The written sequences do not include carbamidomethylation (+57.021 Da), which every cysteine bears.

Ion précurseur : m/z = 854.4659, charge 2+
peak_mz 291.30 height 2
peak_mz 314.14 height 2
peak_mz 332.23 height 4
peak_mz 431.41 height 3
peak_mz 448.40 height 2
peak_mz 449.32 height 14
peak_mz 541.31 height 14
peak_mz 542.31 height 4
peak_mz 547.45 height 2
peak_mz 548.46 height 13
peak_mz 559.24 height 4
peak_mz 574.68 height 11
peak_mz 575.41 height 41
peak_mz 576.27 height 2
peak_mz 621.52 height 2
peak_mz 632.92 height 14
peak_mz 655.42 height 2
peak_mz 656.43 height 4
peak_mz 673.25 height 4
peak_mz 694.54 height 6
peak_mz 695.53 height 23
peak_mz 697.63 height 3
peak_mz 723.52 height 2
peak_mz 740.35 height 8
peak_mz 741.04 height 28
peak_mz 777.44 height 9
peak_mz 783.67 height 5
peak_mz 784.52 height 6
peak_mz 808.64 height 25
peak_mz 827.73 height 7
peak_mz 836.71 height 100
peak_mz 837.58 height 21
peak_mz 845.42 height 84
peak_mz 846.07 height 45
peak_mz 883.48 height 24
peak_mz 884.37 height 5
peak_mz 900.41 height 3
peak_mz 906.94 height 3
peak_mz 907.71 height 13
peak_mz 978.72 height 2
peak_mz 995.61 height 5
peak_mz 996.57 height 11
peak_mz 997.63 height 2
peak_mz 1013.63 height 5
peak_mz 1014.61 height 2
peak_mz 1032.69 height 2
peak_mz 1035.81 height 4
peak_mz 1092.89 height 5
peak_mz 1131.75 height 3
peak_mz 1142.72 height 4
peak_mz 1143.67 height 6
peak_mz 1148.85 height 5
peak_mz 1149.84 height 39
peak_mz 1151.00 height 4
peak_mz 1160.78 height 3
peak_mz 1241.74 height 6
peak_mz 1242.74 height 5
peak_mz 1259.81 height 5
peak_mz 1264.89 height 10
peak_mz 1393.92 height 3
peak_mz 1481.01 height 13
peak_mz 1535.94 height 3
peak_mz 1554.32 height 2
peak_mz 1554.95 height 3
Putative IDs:
#1 QVSEDGGQVLFVGTK[Label:13C(6)15N(2)]K[Label:13C(6)15N(2)]: 99%
PTMs: a heavy SILAC label on K15 and a heavy SILAC label on K16 | Molecular formula: C62[13C]12H122N16[15N]4O25 | Explained intensity: 66% | Bonds covered: 13 of 15 | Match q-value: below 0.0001 | Source protein: Small ribosomal subunit protein uS2 (rpsB, A6QGF6) | Residues: 59-74 | Precursor neutral mass: 1706.917 Da
Identified fragments: y2 = 291.30, y4 = 449.32, y5 = 548.46, y6 = 695.53, y7 = 808.64, y8 = 907.71, y9 = 1035.81, y10 = 1092.89, y11 = 1149.84, y11²⁺ = 575.41, y12 = 1264.89, y12²⁺ = 632.92, y13 = 1393.92, y13²⁺ = 697.63, y14 = 1481.01, y14²⁺ = 741.04, b5 = 559.24, b7 = 673.25, b9 = 900.41, b10 = 1013.63, b11 = 1160.78, b12 = 1259.81, b15²⁺ = 777.44, y4-H2O = 431.41, y11-H2O = 1131.75, b5-H2O = 541.31, b7-H2O = 655.42, b7-NH3 = 656.43, b8-NH3 = 784.52, b9-NH3 = 883.48, b10-H2O = 995.61, b10-NH3 = 996.57, b11-H2O = 1142.72, b11-NH3 = 1143.67, b12-H2O = 1241.74, b15-H2O = 1535.94, prec-H2O²⁺ = 845.42, b9-NH3 M+1 = 884.37, b10-NH3 M+1 = 997.63, b10 M+1 = 1014.61, y11 M+1 = 1151.00

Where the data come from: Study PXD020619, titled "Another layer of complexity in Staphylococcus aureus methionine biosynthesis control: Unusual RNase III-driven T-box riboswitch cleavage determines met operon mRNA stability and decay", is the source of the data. This sample is of Staphylococcus aureus subsp. aureus str. Newman origin. Conditions of this sample: strain: Newman; material: cells; medium: chemically defined medium without methionine; treatment: methionine addition after methionine deprivation; dose: 10 mM methionine. Proteins were proteolysed with trypsin. Fragment m/z values are accurate only to about 0.5.